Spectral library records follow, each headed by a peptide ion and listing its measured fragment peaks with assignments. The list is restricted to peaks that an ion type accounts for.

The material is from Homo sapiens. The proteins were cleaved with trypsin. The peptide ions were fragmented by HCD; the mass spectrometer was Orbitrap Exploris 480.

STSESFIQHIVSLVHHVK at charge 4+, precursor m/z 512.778
120.081	43	F immonium
129.102	12	y1-H2O
147.113	9	y1
161.092	75	a2
171.077	38	b2-H2O
189.087	100	b2
207.113	14	int. SF-CO
217.082	30	int. SE
233.165	14	int. FI-CO
235.108	9	int. SF
237.134	8	int. VH
258.108	8	b3-H2O
261.159	8	int. FI
275.125	8	int. HH
379.209	8	int. IQH
383.240	16	y3
520.299	19	y4
584.852	12	y10^2
619.368	10	y5
640.371	12	y11-NH3^2
648.882	9	y11^2
705.419	9	y12^2
819.484	21	y7
822.471	14	y14^2
918.552	23	y8
1031.638	12	y9
1168.693	8	y10
ID confidence: 99%

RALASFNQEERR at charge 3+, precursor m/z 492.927
120.081	67	F immonium
166.114	70	y2^2
175.119	48	y1
230.635	28	y3^2
412.265	23	b4
486.927	28	p-H2O^3
487.252	100	p-NH3^3
499.298	33	b5
625.314	19	y10^2
646.368	27	b6
652.326	18	y11-NH3^2
660.834	71	y11^2
700.332	14	y5-NH3
760.418	17	b7
814.385	15	y6-NH3
ID confidence: 99%